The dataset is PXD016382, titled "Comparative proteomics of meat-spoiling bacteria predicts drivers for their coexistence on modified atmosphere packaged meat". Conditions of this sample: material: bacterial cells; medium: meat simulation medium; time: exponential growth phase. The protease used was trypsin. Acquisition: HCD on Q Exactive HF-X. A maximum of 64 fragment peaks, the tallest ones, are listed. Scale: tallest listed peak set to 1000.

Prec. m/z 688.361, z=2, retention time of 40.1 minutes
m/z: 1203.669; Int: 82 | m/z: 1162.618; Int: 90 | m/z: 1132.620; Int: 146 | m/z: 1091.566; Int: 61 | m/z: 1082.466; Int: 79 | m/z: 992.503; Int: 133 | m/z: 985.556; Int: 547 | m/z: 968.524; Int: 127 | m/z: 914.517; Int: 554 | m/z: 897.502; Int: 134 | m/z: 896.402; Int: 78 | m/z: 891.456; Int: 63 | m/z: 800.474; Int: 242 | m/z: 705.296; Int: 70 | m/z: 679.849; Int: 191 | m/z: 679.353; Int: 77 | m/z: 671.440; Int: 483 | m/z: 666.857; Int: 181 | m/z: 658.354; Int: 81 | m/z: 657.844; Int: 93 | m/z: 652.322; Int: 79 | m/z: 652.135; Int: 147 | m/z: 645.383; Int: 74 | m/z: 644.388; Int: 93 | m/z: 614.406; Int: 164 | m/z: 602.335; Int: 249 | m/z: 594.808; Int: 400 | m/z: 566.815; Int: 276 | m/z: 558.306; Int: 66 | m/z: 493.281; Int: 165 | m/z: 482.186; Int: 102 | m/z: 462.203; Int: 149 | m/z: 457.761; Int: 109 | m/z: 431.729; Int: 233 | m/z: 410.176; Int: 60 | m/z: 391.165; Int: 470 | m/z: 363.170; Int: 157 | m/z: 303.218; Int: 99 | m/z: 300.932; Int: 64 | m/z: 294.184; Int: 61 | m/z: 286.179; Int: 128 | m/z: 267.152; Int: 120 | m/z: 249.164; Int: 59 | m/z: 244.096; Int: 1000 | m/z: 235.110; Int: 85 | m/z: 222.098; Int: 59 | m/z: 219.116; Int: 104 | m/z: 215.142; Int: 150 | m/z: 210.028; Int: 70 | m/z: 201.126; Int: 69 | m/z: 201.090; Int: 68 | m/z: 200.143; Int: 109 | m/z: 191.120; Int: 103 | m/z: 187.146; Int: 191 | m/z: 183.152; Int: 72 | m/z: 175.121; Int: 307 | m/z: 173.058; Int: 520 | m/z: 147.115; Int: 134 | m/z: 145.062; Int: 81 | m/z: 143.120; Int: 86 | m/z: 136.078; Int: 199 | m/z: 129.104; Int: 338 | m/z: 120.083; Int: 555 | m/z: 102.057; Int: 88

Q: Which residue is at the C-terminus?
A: R = arginine.

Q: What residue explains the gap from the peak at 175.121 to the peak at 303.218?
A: Subtraction gives 128.097, which matches the residue mass of lysine (K) (128.095).

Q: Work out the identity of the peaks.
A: 175.121 y1, 303.218 y2, 614.406 y5, 800.474 y7, 914.517 y8, 457.761 y8^2, 985.556 y9, 493.281 y9^2, 1132.620 y10, 566.815 y10^2, 1203.669 y11, 602.335 y11^2, 173.058 b1, 244.096 b2, 391.165 b3, 462.203 b4, 705.296 b6, 968.524 y9-17, 558.306 y10-17^2, 145.062 a1, 363.170 a3, 679.353 parent-18^2, 679.849 parent-17^2, 187.146 int. TL-28, 191.120 int. AF-28, 215.142 int. TL, 219.116 int. AF, 102.057 immonium E, 120.083 immonium F

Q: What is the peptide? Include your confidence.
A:
1. [+43.0058]-EAFANEGPTLKR 90%

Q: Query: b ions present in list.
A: b1, b2, b3, b4 and b6.